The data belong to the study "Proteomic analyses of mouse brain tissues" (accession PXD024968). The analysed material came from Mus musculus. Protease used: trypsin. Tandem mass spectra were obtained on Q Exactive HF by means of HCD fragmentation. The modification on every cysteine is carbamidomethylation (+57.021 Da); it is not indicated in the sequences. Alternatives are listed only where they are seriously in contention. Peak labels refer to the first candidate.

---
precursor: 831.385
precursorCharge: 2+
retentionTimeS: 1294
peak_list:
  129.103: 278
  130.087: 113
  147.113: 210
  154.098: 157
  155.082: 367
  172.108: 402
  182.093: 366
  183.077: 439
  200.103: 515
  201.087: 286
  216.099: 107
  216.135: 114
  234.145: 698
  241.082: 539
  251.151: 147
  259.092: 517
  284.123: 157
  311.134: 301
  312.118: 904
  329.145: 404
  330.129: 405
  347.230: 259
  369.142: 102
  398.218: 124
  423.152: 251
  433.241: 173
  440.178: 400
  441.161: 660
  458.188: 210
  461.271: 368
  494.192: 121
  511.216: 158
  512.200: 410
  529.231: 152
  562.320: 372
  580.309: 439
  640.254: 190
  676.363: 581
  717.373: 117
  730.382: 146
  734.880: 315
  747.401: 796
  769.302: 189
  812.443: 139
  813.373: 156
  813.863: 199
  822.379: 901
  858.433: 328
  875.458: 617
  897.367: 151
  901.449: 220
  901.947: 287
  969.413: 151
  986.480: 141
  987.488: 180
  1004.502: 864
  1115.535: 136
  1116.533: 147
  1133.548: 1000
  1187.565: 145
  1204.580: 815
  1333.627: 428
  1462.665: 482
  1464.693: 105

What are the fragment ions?
  1133.55 y10
  312.12 b3-NH3
  822.38 parent-H2O²⁺
  1004.50 y9
  1204.58 y11
  747.40 y7
  234.15 y2
  441.16 b4-NH3
  875.46 y8
  676.36 y6
  241.08 internal-EE-H2O
  259.09 internal-EE
  200.10 b2
  1462.67 y13
  183.08 b2-NH3
  1333.63 y12
  512.20 b5-NH3
  330.13 internal-AEE
  329.15 b3
  172.11 a2
  440.18 b4-H2O
  562.32 y5
  461.27 y4
  182.09 b2-H2O
  858.43 y8-NH3
  311.13 b3-H2O
  201.09 internal-AE
  129.10 y1-H2O
  347.23 y3
  147.11 y1
  458.19 b4
  640.25 b6-H2O
  769.30 b7-H2O
  511.22 b5-H2O
  529.23 b5
  897.37 b8-H2O
  1116.53 y10-H2O 13C
  1187.57 y11-NH3
  1115.54 y10-H2O
  216.14 y2-H2O
  130.09 y1-NH3
  216.10 internal-NT

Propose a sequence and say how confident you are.
QAEEAEEQANTNLSK (confident)